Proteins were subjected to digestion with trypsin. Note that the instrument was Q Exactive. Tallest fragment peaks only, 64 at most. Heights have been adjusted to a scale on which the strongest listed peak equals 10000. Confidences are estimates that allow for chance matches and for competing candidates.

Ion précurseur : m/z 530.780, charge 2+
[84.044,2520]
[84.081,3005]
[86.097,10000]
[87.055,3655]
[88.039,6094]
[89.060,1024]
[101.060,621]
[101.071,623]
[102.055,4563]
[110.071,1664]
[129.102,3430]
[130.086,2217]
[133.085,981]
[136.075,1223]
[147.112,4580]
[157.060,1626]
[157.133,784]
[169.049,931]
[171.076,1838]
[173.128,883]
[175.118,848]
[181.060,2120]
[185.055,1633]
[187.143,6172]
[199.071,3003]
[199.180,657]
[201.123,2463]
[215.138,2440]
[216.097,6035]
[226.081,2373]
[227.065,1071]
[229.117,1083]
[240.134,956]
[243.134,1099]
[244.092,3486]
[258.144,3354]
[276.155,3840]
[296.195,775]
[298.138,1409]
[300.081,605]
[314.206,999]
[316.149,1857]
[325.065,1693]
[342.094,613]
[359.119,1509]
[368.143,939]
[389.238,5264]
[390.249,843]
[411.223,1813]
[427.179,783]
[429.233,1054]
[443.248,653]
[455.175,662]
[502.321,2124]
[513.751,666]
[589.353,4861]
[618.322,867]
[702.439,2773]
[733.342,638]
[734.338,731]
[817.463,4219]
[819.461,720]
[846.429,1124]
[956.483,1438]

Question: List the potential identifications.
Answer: NEDLSILEK (prob. 99%)

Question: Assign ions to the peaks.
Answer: imm E-18 at 84.044, imm K-17 at 84.081, imm L/I at 86.097, a1 at 87.055, imm D at 88.039, imm E at 102.055, y1-18 at 129.102, y1-17 at 130.086, y1 at 147.112, LS-28 internal at 173.128, LS internal at 201.123, a2 at 216.097, b2-18 at 226.081, b2-17 at 227.065, DL internal at 229.117, LE internal at 243.134, b2 at 244.092, y2-18 at 258.144, y2 at 276.155, LSI-18 internal at 296.195, DLS-18 internal at 298.138, LSI internal at 314.206, DLS internal at 316.149, b3-17 at 342.094, b3 at 359.119, y3 at 389.238, DLSI internal at 429.233, b4-17 at 455.175, y4 at 502.321, y5 at 589.353, y6 at 702.439, y7 at 817.463
Probable second peptide in the scan: TLLDLDNTR/2 at m/z 530.78, with y1 at 175.118, b2 at 215.138, b4 at 443.248, y5 at 618.322, y6 at 733.342, y7 at 846.429